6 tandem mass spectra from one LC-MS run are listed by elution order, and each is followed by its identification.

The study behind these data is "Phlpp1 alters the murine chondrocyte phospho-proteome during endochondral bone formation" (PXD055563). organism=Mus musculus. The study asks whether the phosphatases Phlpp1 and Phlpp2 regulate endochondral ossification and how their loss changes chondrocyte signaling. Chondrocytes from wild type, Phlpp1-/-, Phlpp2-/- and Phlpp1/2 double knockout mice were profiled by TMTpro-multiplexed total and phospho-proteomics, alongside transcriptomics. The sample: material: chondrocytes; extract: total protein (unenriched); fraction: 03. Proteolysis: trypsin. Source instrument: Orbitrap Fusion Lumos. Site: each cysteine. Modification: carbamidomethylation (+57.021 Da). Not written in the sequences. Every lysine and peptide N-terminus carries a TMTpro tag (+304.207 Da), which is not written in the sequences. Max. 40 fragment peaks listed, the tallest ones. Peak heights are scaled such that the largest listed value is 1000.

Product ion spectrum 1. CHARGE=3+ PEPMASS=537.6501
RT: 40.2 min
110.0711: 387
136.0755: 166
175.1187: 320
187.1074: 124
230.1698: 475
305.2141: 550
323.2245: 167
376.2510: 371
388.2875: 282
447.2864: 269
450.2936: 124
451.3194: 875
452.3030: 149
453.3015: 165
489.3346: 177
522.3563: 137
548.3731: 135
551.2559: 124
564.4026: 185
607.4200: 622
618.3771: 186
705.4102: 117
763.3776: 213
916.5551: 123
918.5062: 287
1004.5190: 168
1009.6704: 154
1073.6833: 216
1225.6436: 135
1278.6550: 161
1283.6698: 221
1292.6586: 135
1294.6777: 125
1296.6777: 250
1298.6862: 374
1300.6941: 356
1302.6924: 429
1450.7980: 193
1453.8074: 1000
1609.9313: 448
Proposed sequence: AIESSPDKR - 99%
Molecular formula: C57[13C]14H121N15[15N]4O22 | Mass error: +0.0 ppm | Intensity explained: 23% | Cleavages seen: 6 of 8 | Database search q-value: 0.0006
Labelled peaks:
- y1, 175.1187
- cleaved tag, 305.2141
- b1, 376.2510
- b2, 489.3346
- y2, 607.4200
- b3, 618.3771
- b4, 705.4102
- b7, 1004.5190

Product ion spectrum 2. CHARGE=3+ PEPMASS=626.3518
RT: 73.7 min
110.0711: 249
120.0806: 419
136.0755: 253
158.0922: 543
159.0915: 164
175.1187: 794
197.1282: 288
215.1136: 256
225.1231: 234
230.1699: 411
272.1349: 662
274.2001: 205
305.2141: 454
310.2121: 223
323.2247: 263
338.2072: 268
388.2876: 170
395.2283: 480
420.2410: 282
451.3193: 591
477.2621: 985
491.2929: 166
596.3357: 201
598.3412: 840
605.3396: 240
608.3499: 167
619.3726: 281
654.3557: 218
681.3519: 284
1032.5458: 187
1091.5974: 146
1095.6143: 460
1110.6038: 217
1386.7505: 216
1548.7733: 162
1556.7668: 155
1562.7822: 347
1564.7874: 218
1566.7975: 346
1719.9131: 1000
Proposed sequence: WYLATSDKER - 90%
Molecular formula: C73[13C]14H135N17[15N]4O24 | Mass error: -0.2 ppm | Intensity explained: 22% | Cleavages seen: 4 of 9 | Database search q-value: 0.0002
Labelled peaks:
- immonium Y, 136.0755
- y1-NH3, 158.0922
- immonium W, 159.0915
- y1, 175.1187
- cleaved tag, 305.2141
- b1, 491.2929
- b2, 654.3557
- y7, 1110.6038
- y9, 1386.7505

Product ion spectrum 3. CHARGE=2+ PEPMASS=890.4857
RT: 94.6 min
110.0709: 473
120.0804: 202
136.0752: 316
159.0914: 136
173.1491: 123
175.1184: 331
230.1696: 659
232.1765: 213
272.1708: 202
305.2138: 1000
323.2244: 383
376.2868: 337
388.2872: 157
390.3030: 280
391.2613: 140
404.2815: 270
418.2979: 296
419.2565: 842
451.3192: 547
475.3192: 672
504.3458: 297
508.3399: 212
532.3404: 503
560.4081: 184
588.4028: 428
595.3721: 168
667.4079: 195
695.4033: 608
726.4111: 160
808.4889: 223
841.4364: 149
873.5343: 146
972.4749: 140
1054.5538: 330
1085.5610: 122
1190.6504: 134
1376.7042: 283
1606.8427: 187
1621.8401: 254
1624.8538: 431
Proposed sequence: NIYLMDMSGK - 99%
Molecular formula: C66[13C]14H132N14[15N]4O22S2 | Mass error: +0.7 ppm | Intensity explained: 47% | Cleavages seen: 9 of 9 | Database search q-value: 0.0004
Labelled peaks:
- immonium Y, 136.0752
- cleaved tag, 305.2138
- a1, 391.2613
- b1, 419.2565
- y1, 451.3192
- a2, 504.3458
- y2, 508.3399
- b2, 532.3404
- y3, 595.3721
- a3, 667.4079
- b3, 695.4033
- y4, 726.4111
- b4, 808.4889
- y5, 841.4364
- y6, 972.4749
- b6, 1054.5538
- y7, 1085.5610

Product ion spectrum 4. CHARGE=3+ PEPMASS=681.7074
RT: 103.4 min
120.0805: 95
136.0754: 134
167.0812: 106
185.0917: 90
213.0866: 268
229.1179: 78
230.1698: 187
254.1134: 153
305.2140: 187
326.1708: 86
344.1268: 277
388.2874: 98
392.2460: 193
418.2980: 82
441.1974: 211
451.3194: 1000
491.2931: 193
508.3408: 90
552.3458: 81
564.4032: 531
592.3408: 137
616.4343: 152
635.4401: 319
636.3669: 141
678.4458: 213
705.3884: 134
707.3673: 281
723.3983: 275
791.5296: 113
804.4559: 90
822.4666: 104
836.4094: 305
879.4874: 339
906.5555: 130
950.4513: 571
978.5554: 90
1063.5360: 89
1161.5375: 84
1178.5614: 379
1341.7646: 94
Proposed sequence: WTDENIDMVALK - 99%
Molecular formula: C79[13C]14H149N17[15N]4O27S | Mass error: +0.0 ppm | Intensity explained: 51% | Cleavages seen: 10 of 11 | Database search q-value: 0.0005
Labelled peaks:
- int(ID), 229.1179
- cleaved tag, 305.2140
- y1, 451.3194
- b1, 491.2931
- y2, 564.4032
- b2, 592.3408
- y3, 635.4401
- b3, 707.3673
- b4, 836.4094
- b5, 950.4513
- b6, 1063.5360
- b7-NH3, 1161.5375
- b7, 1178.5614

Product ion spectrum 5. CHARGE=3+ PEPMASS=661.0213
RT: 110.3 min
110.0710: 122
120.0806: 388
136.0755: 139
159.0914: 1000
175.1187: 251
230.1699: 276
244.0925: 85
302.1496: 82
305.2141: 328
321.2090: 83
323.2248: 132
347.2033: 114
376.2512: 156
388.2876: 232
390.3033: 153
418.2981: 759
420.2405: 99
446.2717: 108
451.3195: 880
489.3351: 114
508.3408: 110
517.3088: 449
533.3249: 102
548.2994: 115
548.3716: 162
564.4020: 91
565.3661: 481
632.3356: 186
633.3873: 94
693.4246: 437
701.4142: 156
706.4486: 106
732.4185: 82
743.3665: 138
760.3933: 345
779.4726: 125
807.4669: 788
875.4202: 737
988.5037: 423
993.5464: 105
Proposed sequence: LFQNWLDQDAVTAR - 99%
Molecular formula: C83[13C]7H138N22[15N]2O26 | Mass error: +1.6 ppm | Intensity explained: 69% | Cleavages seen: 12 of 13 | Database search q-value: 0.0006
Labelled peaks:
- immonium F, 120.0806
- immonium W, 159.0914
- y1, 175.1187
- int(DQ), 244.0925
- cleaved tag, 305.2141
- y3, 347.2033
- a1, 390.3033
- b1, 418.2981
- y4, 446.2717
- y5, 517.3088
- b2, 565.3661
- y6, 632.3356
- b3, 693.4246
- y7-NH3, 743.3665
- y7, 760.3933
- a4, 779.4726
- b4, 807.4669
- y8, 875.4202
- y9, 988.5037
- b5, 993.5464

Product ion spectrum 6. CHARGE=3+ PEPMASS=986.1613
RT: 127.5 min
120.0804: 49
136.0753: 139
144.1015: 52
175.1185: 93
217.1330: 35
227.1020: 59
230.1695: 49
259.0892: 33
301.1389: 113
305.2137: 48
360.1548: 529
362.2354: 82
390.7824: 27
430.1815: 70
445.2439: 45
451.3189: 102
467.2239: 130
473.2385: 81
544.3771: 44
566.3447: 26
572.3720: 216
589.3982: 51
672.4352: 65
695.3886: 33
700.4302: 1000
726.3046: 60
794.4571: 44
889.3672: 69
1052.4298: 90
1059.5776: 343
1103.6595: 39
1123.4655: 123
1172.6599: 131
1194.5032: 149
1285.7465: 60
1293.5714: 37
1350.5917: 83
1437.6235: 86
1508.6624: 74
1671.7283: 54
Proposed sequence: GPLQPFDLLYASGVAAYYSGDYER - 99%
Molecular formula: C131[13C]7H199N29[15N]2O41 | Mass error: +0.2 ppm | Intensity explained: 83% | Cleavages seen: 17 of 23 | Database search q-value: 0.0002
Labelled peaks:
- immonium F, 120.0804
- immonium Y, 136.0753
- y1, 175.1185
- cleaved tag, 305.2137
- int(PFD), 360.1548
- b1, 362.2354
- y3, 467.2239
- int(PFDL), 473.2385
- a3, 544.3771
- b3, 572.3720
- a4, 672.4352
- b4, 700.4302
- y6, 726.3046
- y7, 889.3672
- y8, 1052.4298
- b7, 1059.5776
- y9, 1123.4655
- b8, 1172.6599
- y10, 1194.5032
- b9, 1285.7465
- y11, 1293.5714
- y12, 1350.5917
- y13, 1437.6235
- y14, 1508.6624
- y15, 1671.7283